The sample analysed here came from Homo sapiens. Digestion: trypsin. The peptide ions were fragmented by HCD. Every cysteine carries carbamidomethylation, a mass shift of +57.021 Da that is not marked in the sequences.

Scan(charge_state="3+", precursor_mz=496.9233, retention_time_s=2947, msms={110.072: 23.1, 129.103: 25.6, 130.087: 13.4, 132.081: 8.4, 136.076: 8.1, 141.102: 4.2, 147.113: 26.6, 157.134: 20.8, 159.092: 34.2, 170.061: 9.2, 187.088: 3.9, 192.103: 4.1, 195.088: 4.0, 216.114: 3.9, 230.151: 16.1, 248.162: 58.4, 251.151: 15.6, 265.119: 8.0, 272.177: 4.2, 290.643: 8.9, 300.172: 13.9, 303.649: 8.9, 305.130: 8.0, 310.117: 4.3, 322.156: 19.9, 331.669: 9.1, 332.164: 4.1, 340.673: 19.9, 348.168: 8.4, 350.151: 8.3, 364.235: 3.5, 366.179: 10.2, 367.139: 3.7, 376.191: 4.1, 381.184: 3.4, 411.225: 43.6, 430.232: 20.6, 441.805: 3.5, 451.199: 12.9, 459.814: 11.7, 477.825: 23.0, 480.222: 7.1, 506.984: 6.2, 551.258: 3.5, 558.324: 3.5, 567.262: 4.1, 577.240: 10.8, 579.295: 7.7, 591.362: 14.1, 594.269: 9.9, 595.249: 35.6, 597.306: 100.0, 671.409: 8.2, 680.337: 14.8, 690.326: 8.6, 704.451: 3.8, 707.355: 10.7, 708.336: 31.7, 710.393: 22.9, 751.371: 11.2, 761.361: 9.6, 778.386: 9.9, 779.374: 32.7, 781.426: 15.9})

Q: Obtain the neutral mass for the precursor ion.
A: In daltons, 1487.748, from (m/z − 1.00728) × 3.

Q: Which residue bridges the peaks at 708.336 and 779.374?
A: The observed gap, 71.038, agrees with the residue mass of alanine (A), 71.037.

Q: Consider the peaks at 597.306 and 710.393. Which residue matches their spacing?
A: The two peaks differ by 113.087; this matches leucine or isoleucine (L/I), residue mass 113.084.

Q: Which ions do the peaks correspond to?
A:
* 147.113 = y1
* 248.162 = y2
* 411.225 = y3
* 597.306 = y4
* 710.393 = y5
* 781.426 = y6
* 366.179 = b3
* 595.249 = b6
* 708.336 = b7
* 779.374 = b8
* 129.103 = y1-H2O
* 130.087 = y1-NH3
* 230.151 = y2-H2O
* 579.295 = y4-H2O
* 290.643 = y4-NH3++
* 348.168 = b3-H2O
* 577.240 = b6-H2O
* 690.326 = b7-H2O
* 761.361 = b8-H2O
* 381.184 = b8-H2O++
* 680.337 = a7
* 195.088 = internal HG
* 251.151 = internal LH
* 265.119 = internal YT
* 272.177 = internal IW-CO
* 300.172 = internal IW
* 310.117 = internal HGD
* 322.156 = internal WY-CO
* 350.151 = internal WY
* 367.139 = internal HGDG
* 451.199 = internal WYT
* 110.072 = immonium H
* 136.076 = immonium Y
* 159.092 = immonium W

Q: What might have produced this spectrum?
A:
1) N(+0.98)LHGDGLAIWYTK (0.98)

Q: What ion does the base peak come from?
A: Identity of m/z 597.306: y4 - the last 4 residues (WYTK), charge 1+.